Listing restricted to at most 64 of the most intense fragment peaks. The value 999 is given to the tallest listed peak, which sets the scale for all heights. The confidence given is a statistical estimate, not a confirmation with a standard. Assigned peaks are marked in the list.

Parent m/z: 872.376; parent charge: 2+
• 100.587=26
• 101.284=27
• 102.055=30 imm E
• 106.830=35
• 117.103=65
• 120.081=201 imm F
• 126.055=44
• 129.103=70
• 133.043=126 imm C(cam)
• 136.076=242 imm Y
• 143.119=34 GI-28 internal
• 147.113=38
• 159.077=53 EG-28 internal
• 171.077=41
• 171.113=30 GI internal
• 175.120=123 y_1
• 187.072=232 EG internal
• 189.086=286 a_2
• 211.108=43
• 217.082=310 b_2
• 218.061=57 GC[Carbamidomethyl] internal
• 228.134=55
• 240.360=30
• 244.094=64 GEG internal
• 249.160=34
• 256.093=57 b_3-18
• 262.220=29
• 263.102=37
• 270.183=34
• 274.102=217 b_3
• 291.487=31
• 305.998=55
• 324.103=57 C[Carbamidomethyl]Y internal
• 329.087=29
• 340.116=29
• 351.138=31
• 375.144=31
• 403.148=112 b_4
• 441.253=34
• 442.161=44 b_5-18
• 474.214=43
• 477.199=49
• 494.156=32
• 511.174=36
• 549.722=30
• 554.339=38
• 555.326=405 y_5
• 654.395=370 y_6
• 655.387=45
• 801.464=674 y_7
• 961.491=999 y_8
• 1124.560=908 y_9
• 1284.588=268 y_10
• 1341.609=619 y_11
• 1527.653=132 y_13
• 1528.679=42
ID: SEGEGC[Carbamidomethyl]YC[Carbamidomethyl]FVN[Ammonia-loss]GILR
Certainty: moderate

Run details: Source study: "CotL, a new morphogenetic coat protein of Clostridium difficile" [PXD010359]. The analysed material came from Clostridioides difficile 630. Proteolysis was carried out with trypsin. MS instrument: Q Exactive HF | fragmentation: HCD.